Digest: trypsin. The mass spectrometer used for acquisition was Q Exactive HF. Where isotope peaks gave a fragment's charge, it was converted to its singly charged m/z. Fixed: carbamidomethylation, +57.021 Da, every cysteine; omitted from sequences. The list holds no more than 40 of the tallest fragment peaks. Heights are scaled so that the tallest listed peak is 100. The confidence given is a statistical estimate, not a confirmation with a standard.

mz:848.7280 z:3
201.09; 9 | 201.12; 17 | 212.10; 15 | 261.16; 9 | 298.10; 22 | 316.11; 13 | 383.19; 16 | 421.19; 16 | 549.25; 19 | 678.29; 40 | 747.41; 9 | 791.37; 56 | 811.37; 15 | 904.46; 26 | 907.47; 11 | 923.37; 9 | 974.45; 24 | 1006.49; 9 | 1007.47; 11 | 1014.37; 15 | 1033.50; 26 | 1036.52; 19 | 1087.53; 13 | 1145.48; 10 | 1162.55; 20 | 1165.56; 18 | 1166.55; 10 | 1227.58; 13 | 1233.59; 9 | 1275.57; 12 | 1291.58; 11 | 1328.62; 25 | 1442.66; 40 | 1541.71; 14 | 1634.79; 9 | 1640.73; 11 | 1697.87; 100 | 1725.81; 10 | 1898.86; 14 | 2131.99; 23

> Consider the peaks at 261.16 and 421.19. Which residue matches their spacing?
Observed 160.03, residue mass 160.03, matched to cysteine (C) with carbamidomethylation.

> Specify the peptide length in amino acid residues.
The peptide is 23 residues long.

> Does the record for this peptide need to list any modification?
No, nothing to report.

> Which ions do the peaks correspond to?
* 261.16 = y3
* 421.19 = y4
* 549.25 = y5
* 678.29 = y6
* 791.37 = y7
* 904.46 = y8
* 1033.50 = y9
* 1162.55 = y10
* 1233.59 = y11
* 2131.99 = y19
* 212.10 = b2
* 1640.73 = b15

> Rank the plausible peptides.
- NPSNPLAHYDTTAEEILEQCGGK [high]

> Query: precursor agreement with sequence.
Error in ppm: +0.9 (calculated m/z 848.7272).

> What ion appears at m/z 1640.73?
m/z 1640.73 = b15; the first 15 residues (NPSNPLAHYDTTAEE), charge 1+.

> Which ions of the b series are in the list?
b2 and b15.

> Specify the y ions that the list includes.
y3, y4, y5, y6, y7, y8, y9, y10, y11 and y19.